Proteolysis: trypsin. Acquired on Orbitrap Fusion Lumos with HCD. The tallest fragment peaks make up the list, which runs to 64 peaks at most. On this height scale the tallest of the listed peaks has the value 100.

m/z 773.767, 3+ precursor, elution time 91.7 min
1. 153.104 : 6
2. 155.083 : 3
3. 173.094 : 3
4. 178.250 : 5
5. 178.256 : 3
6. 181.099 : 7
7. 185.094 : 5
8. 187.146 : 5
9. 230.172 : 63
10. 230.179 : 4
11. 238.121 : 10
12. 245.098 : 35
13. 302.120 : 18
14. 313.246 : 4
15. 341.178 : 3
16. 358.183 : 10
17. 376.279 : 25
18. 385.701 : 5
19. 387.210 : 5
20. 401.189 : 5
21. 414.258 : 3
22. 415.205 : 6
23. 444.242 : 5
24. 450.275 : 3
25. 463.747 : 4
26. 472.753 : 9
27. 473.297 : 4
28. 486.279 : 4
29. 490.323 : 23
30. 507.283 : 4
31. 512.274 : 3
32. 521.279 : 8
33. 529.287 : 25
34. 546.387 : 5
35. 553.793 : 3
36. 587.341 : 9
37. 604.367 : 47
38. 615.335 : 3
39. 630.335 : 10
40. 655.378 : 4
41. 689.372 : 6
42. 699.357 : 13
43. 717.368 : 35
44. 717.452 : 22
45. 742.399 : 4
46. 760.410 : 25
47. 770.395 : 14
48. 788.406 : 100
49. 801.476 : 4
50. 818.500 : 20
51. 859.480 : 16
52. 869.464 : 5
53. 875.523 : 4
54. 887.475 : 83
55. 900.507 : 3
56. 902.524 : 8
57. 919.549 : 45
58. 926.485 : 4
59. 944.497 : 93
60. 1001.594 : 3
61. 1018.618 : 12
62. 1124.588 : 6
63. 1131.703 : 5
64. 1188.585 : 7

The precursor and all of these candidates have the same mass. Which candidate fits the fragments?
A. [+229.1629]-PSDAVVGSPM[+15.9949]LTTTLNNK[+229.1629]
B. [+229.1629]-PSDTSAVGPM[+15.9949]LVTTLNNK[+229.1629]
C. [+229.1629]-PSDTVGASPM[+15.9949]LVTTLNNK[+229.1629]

B. Series b and y, matched ions: 9 for A, 16 for B and 13 for C.

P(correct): 0.98
Ions assigned: y1 = 376.279 | y2 = 490.323 | y3 = 604.367 | y4 = 717.452 | y5 = 818.500 | y6 = 919.549 | y7 = 1018.618 | y8 = 1131.703 | b2 = 414.258 | b3 = 529.287 | b4 = 630.335 | b5 = 717.368 | b6 = 788.406 | b7 = 887.475 | b8 = 944.497 | b10 = 1188.585 | y2-NH3 = 473.297 | y3-NH3 = 587.341 | y5-NH3 = 801.476 | y6-NH3 = 902.524 | y7-NH3 = 1001.594 | b5-H2O = 699.357 | b6-H2O = 770.395 | b7-H2O = 869.464 | b8-H2O = 926.485 | b10-CH4SO = 1124.588 | a5 = 689.372 | a6 = 760.410 | a7 = 859.480 | int(GP) = 155.083 | int(PM[+15.9949]) = 245.098 | int(GPM[+15.9949]) = 302.120 | int(PM[+15.9949]L) = 358.183 | int(VGPM[+15.9949]) = 401.189 | int(GPM[+15.9949]L) = 415.205 | whole tag = 230.172